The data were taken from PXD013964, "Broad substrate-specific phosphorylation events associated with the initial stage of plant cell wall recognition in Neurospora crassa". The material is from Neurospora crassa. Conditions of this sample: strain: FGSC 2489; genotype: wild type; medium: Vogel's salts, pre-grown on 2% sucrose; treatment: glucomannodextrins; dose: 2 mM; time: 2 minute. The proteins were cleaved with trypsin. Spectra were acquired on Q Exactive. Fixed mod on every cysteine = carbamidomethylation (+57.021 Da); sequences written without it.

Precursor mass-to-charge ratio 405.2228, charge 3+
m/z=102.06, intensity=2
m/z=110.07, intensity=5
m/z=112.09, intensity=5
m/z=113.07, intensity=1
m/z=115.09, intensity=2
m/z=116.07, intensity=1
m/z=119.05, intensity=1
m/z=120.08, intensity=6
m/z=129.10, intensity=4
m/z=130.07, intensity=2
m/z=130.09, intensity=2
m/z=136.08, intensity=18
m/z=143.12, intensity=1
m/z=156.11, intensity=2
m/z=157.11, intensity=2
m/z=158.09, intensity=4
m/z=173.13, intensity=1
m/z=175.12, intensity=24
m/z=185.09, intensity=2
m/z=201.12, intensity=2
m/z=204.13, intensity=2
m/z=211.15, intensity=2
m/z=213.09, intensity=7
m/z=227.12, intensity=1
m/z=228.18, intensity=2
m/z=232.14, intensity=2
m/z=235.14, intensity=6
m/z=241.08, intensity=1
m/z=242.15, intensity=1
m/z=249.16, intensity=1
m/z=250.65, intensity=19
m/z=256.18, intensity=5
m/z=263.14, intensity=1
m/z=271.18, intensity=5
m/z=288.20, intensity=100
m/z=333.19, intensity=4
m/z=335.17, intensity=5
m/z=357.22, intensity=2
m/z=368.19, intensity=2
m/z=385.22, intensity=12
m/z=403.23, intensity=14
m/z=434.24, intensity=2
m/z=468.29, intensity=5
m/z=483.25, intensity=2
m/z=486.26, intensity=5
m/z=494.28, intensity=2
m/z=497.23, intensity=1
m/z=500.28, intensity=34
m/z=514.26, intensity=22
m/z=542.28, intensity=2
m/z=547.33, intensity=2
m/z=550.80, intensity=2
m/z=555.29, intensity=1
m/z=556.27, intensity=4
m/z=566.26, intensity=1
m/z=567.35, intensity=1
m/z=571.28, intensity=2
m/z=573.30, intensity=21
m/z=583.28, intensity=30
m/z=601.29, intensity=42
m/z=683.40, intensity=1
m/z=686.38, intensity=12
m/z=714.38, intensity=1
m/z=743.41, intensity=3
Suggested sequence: RVEESLPDLR
Estimated confidence: 0.99
Also possible: none
Formula: C51H88N16O18 | Calculated monoisotopic mass: 1212.6463 Da | Explained intensity: 80% | Bonds covered: 8 of 9 | Taxon: Neurospora crassa | Order not fixed by the main ion series: R1-V2
Annotation: [(102.06, "immonium E"), (112.09, "immonium R-NH3"), (120.08, "b(2)-NH3++"), (157.11, "y(1)-H2O"), (158.09, "y(1)-NH3"), (173.13, "internal-SL-CO"), (175.12, "y(1)"), (185.09, "internal-PD-CO"), (201.12, "internal-SL"), (213.09, "internal-PD"), (228.18, "a(2)"), (250.65, "y(4)++"), (256.18, "b(2)"), (271.18, "y(2)-NH3"), (288.20, "y(2)"), (357.22, "a(3)"), (368.19, "b(3)-NH3"), (385.22, "b(3)"), (403.23, "y(3)"), (483.25, "y(4)-NH3"), (486.26, "a(4)"), (500.28, "y(4)"), (514.26, "b(4)"), (573.30, "a(5)"), (583.28, "b(5)-H2O"), (601.29, "b(5)"), (686.38, "a(6)"), (714.38, "b(6)")]